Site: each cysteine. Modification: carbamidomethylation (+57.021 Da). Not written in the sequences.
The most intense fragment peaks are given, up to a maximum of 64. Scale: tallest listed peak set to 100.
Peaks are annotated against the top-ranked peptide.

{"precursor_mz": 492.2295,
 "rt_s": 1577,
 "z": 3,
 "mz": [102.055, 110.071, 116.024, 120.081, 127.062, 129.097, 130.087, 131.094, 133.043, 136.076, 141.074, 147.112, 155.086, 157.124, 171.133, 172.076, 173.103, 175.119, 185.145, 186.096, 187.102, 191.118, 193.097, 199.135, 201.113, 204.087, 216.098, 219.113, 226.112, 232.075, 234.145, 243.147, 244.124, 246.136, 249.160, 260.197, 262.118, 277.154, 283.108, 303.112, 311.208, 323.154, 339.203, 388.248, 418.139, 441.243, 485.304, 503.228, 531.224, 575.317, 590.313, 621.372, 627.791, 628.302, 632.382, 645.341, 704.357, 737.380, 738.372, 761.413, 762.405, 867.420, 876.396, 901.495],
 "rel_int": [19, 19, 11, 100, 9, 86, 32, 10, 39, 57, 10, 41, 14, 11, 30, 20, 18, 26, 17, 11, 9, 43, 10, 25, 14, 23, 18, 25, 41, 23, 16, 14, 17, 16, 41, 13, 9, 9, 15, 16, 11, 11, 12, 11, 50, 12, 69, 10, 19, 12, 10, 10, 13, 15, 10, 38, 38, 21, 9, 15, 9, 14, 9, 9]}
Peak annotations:
147.112 → y1 +K
260.197 → y2 +L
485.304 → y5 +PGA
645.341 → y6 +C
232.075 → b2 +CA
303.112 → b3 +A
418.139 → b4 +D
531.224 → b5 +I
130.087 → y1-NH3
133.043 → a1
503.228 → a5
339.203 → internal PGAL
Possible peptides:
* CAADINGQCPGALK	near certain
Formula: C59H99N19O21S2
Monoisotopic mass: 1473.6704 Da
Precursor mass error: -2.5 ppm
Intensity explained: 26%
Neutral mass: 1473.667 Da
Residues whose order the peaks leave open: C1-A2, N6-Q8, P10-A12

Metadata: The specimen is from Musa AAB Group. Lyophilized fruit pulp; phenol extraction with ammonium acetate precipitation; 20 µg protein trypsin digested, C18 spin column cleanup; Ultimate 3000 UPLC with Q Exactive Orbitrap; label-free quantification in Progenesis with Mascot search. Sample conditions: material: fruit pulp; extract: phenol extraction, ammonium acetate precipitation, tryptic digest. Digestion was done with trypsin. The measurements were made on Q Exactive.